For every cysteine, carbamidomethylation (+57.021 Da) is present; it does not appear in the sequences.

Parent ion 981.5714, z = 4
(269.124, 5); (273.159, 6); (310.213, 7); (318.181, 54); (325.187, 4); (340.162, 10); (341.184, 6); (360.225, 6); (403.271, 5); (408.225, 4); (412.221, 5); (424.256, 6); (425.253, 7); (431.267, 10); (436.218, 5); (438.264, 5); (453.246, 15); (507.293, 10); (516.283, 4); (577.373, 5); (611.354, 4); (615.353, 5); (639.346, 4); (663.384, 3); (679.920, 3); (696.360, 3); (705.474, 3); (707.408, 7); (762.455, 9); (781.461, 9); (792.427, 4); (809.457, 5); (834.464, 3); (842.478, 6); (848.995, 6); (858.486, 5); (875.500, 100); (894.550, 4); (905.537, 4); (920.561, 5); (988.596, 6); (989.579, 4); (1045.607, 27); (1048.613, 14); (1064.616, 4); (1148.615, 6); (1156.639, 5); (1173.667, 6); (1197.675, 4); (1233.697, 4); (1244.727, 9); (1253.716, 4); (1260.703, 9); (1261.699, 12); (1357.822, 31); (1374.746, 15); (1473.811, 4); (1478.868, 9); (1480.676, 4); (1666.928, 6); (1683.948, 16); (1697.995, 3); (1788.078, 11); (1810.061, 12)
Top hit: GFLIPLNITNKPGLPVIPGNALPLVNSQGIPASLFVNK
Chance of being right: 0.90
Molecular formula: C184H300N46O48
Calculated mass: 3922.2448 Da
Matched intensity: 65%
Source protein: Zinc finger protein 518A (ZNF518A, Q6AHZ1)
Residues: 937-974
Protein's organism: Homo sapiens
Neutral mass: 3922.256 Da
Order not shown by the fragments: G1-L3, P5-L14, P15-I17, P18-L22, P23-L24, G29-I30, P31-A32, S33-L34, V36-K38
Peaks accounted for: 269.124: int(PGN), 310.213: int(LPV), 318.181: b3, 325.187: int(PLN), 340.162: int(PGNA), 360.225: y3, 403.271: a4, 424.256: int(PLVN), 431.267: b4, 453.246: int(PGNAL), 507.293: y4, 516.283: int(PASLF), 577.373: int(PGLPVI), 615.353: int(PASLFV), 639.346: int(PLVNSQ), 707.408: y6, 842.478: y16²⁺, 875.500: y8, 894.550: b17²⁺, 1045.607: y10, 1156.639: y11-NH3, 1173.667: y11, 1260.703: y12, 1261.699: y12 M+1, 1374.746: y13, 1473.811: y14, 1478.868: b14, 1666.928: y16-NH3, 1683.948: y16, 1788.078: b17

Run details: Origin (species): Homo sapiens. Experimental condition: strain: U2OS; treatment: untreated; time: 0 h; extract: His10-SUMO-2 conjugate purification (denaturing). Protein cleavage by trypsin. Method used for fragmentation: HCD.